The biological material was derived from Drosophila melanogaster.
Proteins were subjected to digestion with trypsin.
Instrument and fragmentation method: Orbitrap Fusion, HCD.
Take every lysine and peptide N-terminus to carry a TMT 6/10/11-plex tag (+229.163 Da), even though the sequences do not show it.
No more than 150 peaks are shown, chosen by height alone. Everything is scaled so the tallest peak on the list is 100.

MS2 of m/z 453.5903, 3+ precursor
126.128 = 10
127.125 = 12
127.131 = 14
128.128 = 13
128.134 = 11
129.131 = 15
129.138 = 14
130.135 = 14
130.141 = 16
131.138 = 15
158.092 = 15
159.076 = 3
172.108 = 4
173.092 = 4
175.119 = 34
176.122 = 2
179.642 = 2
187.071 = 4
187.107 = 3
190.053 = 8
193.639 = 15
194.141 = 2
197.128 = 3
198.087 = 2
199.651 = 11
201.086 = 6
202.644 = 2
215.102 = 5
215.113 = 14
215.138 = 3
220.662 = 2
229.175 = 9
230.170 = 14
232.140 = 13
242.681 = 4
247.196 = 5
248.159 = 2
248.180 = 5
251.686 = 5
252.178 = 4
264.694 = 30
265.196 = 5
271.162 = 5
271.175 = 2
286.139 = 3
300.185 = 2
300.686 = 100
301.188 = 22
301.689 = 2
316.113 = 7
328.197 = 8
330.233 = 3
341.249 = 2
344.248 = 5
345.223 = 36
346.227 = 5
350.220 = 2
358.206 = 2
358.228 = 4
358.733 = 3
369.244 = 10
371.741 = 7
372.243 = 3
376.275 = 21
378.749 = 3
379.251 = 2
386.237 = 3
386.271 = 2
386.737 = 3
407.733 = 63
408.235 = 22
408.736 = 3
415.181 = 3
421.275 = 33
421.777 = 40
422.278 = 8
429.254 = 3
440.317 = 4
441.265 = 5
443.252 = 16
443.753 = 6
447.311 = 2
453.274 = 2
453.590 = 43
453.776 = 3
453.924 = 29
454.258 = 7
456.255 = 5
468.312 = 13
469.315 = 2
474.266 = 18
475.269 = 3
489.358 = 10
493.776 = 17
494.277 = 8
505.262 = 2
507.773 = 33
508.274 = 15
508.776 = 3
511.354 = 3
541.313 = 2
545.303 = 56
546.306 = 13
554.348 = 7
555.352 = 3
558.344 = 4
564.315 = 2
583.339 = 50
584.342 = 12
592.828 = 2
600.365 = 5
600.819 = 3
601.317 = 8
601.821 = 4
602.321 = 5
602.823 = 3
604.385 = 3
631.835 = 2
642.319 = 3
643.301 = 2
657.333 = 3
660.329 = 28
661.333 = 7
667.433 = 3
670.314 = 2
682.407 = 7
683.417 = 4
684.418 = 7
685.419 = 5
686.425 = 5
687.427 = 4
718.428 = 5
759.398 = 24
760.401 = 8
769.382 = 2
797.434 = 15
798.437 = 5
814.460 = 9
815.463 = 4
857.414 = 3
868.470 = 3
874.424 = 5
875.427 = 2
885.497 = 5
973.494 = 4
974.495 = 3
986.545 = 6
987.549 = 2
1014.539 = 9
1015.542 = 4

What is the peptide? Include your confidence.
RVDVDAEIGR - 0.99

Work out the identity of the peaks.
b3++ 300.69 | b5++ 407.73 | y5 545.30 | b3-NH3 583.34 | precursor+++ 453.59 | y3 345.22 | y1 175.12 | b7++ 507.77 | precursor+++ iso1 453.92 | y6 660.33 | y7 759.40 | b5++ iso1 408.24 | b3++ iso1 301.19 | y4 474.27 | b6++ 443.25 | reporter 130.14 | reporter 129.13 | y1-NH3 158.09 | b1++ 193.64 | b7++ iso1 508.27 | reporter 131.14 | b5-NH3 797.43 | reporter 129.14 | cleaved tag 230.17 | y2-NH3 215.11 | reporter 130.14 | reporter 127.13 | y5 iso1 546.31 | y2 232.14 | b2-NH3 468.31 | reporter 128.13 | b3-NH3 iso1 584.34 | reporter 127.13 | reporter 128.13 | reporter 126.13 | b5 814.46 | b7 1014.54 | y3-NH3 328.20 | y7 iso1 760.40 | y6 iso1 661.33 | internal-DAE 316.11 | b4-NH3 682.41 | precursor+++ iso2 454.26 | b6++ iso1 443.75 | internal-AE 201.09 | a7 986.55 | y4-H2O 456.26 | y3 iso1 346.23 | y8 874.42 | internal-VD 215.10 | b6 885.50 | b3 600.37 | b5-NH3 iso1 798.44 | b7 iso1 1015.54 | internal-AE-CO 173.09 | internal-DA 187.07 | y9 973.49 | b5 iso1 815.46 | b6-NH3 868.47 | internal-VDAE 415.18 | internal-VD-CO 187.11 | y4 iso1 475.27 | internal-DA-CO 159.08 | b5++ iso2 408.74 | y9 iso1 974.50 | b7++ iso2 508.78 | internal-VDA 286.14 | y6-H2O 642.32 | b4++ 350.22 | b1 386.27 | y6-NH3 643.30 | a7 iso1 987.55 | b9++ 592.83 | b2-NH3 iso1 469.32 | y1 iso1 176.12 | b3++ iso2 301.69 | b8++ 564.32 | y8 iso1 875.43 | b1++ iso1 194.14

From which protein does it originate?
FI01410p (Mmp1-RC, B5X0I8), residues 163 to 172; the same sequence is also encoded elsewhere (other genes: 2).

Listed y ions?
y1, y2, y3, y4, y5, y6, y7, y8 and y9.

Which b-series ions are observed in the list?
b1, b3, b4, b5, b6, b7, b8 and b9.